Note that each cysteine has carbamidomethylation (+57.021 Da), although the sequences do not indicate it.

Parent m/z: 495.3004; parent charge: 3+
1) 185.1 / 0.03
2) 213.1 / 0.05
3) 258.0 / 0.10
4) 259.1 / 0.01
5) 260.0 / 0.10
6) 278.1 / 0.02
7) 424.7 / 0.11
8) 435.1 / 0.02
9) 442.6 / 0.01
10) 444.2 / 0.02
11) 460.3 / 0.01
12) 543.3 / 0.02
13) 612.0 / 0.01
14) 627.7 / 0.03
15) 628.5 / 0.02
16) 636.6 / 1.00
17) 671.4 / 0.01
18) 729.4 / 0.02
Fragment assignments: 543.3 [y5], 671.4 [y6 +Q], 636.6 [y11^2], 424.7 [y11^3], 213.1 [b2 +VL], 185.1 [a2]
Candidate peptides:
#1 VLPKFEVQVTVPK	0.90
Molecular formula: C71H118N16O18 | Share of listed intensity explained: 77% | Observed mass: 1482.879 Da | Peptide ends: one end was not made by the enzyme

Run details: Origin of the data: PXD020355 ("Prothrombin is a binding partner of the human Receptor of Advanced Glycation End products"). Sample organism: Homo sapiens. The study searched for new binding partners of the receptor for advanced glycation end products (RAGE) in human plasma. It used pull-down assays with the RAGE ectodomain, separated the bound proteins by SDS-PAGE, and identified excised gel bands by LC-MS/MS. Each run is one gel spot or band from a pull-down experiment. Recorded for this sample: material: plasma; extract: pull-down eluate, SDS-PAGE gel band, trypsin and chymotrypsin in-gel digest; fraction: gel spot 27. The protease here was trypsin. Instrument: LTQ Orbitrap; fragmentation: CID. Expect fragment mass errors of up to 0.5 m/z.